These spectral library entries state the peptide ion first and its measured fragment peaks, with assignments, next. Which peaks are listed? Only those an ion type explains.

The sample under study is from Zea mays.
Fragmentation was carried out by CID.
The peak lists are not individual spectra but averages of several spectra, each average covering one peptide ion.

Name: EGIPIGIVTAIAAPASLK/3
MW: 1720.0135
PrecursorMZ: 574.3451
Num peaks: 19
347.223 9 y3
480.310 18 internal-PIGIV
515.310 77 y5
539.309 9 a6
549.294 9 b6-H2O
567.304 25 b6
581.355 12 internal-PIGIVT
586.347 48 y6
652.393 29 a7
657.383 100 y7
662.379 9 b7-H2O
680.388 25 b7
770.466 47 y8
779.453 9 b8
841.503 29 y9
862.493 5 b9-H2O
942.547 28 y10
951.542 6 b10
1041.615 14 y11
Conf.: very high

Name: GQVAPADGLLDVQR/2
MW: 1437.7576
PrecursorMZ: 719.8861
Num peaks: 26
186.082 5 b2
284.117 3 internal-PAD
285.150 32 b3
328.194 5 a4
338.174 4 b4-H2O
339.160 5 b4-NH3
356.187 24 b4
402.242 8 y3
453.239 2 b5
517.266 9 y4
542.285 51 y10++
577.803 28 y11++
630.349 13 y5
711.363 6 prec-NH3++
711.859 9 prec-NH3++ 13C
712.351 9 prec-NH3++ 13C2
712.841 4 prec-NH3++ 13C3
800.452 23 y7
915.479 13 y8
986.514 14 y9
1065.557 3 y10-H2O
1066.547 2 y10-NH3
1067.542 2 y10-NH3 13C
1083.564 100 y10
1154.601 23 y11
1253.667 6 y12
Conf.: very high

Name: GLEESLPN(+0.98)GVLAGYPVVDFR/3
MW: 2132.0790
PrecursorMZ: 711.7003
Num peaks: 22
322.182 8 y2
366.700 19 y6++
369.169 4 internal-PN(+0.98)GV
429.190 5 b4
516.221 7 b5
536.272 10 y4
553.287 9 internal-PN(+0.98)GVLA
611.297 17 b6-H2O
629.305 25 b6
635.343 12 y5
732.393 100 y6
752.881 67 y14++
809.423 8 y15++
895.455 9 y7
898.405 7 b9
952.476 27 y8
997.473 14 b10
1023.514 18 y9
1110.554 5 b11
1136.590 6 y10
1238.613 11 b13
1401.691 4 b14
Conf.: very high

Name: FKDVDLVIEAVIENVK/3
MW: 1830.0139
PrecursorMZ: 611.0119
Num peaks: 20
360.218 8 y3
391.191 7 b3
443.207 10 internal-DVDL
489.258 28 y4
602.341 67 y5
605.283 22 b5
690.370 6 a6
700.358 7 b6-H2O
701.408 54 y6
718.367 65 b6
772.445 76 y7
789.439 11 a7
799.422 8 b7-H2O
817.434 100 b7
883.476 11 y8-H2O
901.486 66 y8
930.516 21 b8
1014.569 23 y9
1059.558 10 b9
1130.595 11 b10
Conf.: very high

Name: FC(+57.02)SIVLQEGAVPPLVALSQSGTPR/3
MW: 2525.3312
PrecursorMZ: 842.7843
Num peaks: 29
308.193 5 internal-PPL
395.132 3 b3
430.234 3 y4
490.202 5 b4-H2O
508.213 6 b4
517.264 10 y5
579.288 4 a5
589.273 5 b5-H2O
591.379 3 internal-PPLVAL
607.281 10 b5
613.336 6 y12++
645.320 9 y6
653.355 8 y13-NH3++
661.865 100 y13++
702.357 4 b6-H2O
720.360 9 b6
732.351 21 y7
845.437 15 y8
848.424 7 b7
916.472 17 y9
959.459 3 b8-H2O
977.463 6 b8
1015.540 8 y10
1034.488 5 b9
1105.519 12 b10
1186.578 3 b11-H2O
1204.590 11 b11
1225.676 7 y12
1322.724 13 y13
Conf.: very high

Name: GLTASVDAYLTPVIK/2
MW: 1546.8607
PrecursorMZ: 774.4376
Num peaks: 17
254.148 9 b3-H2O
412.215 19 b5-H2O
456.311 75 y4
511.277 23 b6-H2O
557.357 63 y5
638.852 8 y12++
652.429 6 y6-H2O
670.442 50 y6
680.374 17 y13-H2O++
697.347 13 b8-H2O
715.345 18 b8
765.923 31 prec-NH3++
833.501 57 y7
904.544 48 y8
1019.561 100 y9
1118.626 36 y10
1205.667 44 y11
Conf.: very high